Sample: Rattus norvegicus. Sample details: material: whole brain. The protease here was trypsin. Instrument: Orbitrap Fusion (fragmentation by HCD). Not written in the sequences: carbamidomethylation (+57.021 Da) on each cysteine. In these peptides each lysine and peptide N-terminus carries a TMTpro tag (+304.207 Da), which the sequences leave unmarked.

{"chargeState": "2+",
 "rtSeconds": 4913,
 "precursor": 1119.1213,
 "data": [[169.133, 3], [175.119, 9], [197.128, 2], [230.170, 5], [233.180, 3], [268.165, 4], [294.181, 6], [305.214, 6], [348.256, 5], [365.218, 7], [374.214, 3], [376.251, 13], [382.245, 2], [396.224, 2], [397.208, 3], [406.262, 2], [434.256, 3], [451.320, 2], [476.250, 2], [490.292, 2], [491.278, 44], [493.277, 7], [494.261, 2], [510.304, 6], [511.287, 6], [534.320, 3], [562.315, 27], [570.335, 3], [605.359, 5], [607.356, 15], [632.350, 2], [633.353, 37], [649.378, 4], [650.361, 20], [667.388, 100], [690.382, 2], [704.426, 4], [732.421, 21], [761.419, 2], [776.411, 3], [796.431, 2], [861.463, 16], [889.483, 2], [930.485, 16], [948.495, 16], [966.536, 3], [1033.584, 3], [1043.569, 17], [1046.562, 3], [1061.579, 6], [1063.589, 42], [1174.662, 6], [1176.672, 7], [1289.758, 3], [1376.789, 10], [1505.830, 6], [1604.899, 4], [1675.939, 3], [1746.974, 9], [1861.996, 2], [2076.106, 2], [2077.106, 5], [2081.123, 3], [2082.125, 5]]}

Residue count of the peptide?
The peptide is 19 residues long.

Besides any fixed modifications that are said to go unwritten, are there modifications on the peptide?
No.

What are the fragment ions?
175.119 [y1], 374.214 [y3], 570.335 [y5], 667.388 [y6], 796.431 [y7], 966.536 [y9], 1063.589 [y10], 1176.672 [y11], 1289.758 [y12], 1376.789 [y13], 1505.830 [y14], 1604.899 [y15], 1675.939 [y16], 1746.974 [y17], 1861.996 [y18], 376.251 [b1], 491.278 [b2], 562.315 [b3], 633.353 [b4], 732.421 [b5], 861.463 [b6], 948.495 [b7], 1061.579 [b8], 1174.662 [b9], 650.361 [y6-17], 1046.562 [y10-17], 930.485 [b7-18], 1043.569 [b8-18], 348.256 [a1], 534.320 [a3], 605.359 [a4], 704.426 [a5], 1033.584 [a8], 169.133 [int. PV-28], 197.128 [int. PV], 268.165 [int. IPG], 294.181 [int. PPV], 365.218 [int. PPVA], 396.224 [int. PVAQ], 397.208 [int. PGLE], 493.277 [int. PPVAQ], 494.261 [int. PGLEP], 305.214 [whole tag]

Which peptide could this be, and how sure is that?
ADAAVESLIPGLEPPVAQR
Chance of being right: 99%

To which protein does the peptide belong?
AP2-associated protein kinase 1 (Aak1, P0C1X8), residues 826 to 844.

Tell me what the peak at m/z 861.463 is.
m/z 861.463 corresponds to b6, i.e. the first 6 residues (ADAAVE), charge 1+.

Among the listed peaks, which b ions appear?
b1, b2, b3, b4, b5, b6, b7, b8 and b9.

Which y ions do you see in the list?
y1, y3, y5, y6, y7, y9, y10, y11, y12, y13, y14, y15, y16, y17 and y18.